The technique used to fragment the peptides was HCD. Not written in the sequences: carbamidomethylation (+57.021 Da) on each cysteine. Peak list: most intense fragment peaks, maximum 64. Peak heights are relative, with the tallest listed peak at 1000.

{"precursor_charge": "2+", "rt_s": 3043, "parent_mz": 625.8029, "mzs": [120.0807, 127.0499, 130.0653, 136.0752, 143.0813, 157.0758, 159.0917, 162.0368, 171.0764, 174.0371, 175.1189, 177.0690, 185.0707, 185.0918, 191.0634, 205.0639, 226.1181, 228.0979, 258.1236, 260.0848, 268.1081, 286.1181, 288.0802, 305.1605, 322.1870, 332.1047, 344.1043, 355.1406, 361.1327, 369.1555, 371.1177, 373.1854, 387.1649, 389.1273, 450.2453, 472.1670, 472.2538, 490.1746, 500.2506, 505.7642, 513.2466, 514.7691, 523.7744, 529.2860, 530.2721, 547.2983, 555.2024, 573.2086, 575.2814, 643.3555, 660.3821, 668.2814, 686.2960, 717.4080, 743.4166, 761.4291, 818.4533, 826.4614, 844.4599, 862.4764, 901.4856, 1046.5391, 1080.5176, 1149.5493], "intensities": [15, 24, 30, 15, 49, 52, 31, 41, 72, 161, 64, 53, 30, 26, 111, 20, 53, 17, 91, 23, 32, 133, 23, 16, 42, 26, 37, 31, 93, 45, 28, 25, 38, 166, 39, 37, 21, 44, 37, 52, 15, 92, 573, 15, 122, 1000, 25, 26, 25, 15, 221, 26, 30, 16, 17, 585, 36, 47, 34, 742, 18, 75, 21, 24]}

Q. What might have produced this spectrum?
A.
#1 [Acetyl]-CWTTLPQFR (prob. 0.99)

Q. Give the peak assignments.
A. 120.0807 = F immonium, 159.0917 = W immonium, 175.1189 = y(1), 226.1181 = int(PQ), 305.1605 = y(2)-NH3, 322.1870 = y(2), 361.1327 = a(2), 371.1177 = b(2)-H2O, 373.1854 = int(PQF), 389.1273 = b(2), 450.2453 = y(3), 472.1670 = b(3)-H2O, 490.1746 = b(3), 529.2860 = y(4)-H2O, 530.2721 = y(4)-NH3, 547.2983 = y(4), 573.2086 = b(4)-H2O, 643.3555 = y(5)-NH3, 660.3821 = y(5), 686.2960 = b(5)-H2O, 743.4166 = y(6)-H2O, 761.4291 = y(6), 844.4599 = y(7)-H2O, 862.4764 = y(7)

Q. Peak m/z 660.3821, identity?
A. The peak at m/z 660.3821 is the ion y(5), which here means the last 5 residues (LPQFR), charge 1+.

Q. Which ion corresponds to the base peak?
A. m/z: 547.2983 | Ion: y(4) | Description: the last 4 residues (PQFR), charge 1+

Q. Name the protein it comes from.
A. Protein Wnt-7a (WNT7A, O00755), residues 214 to 222.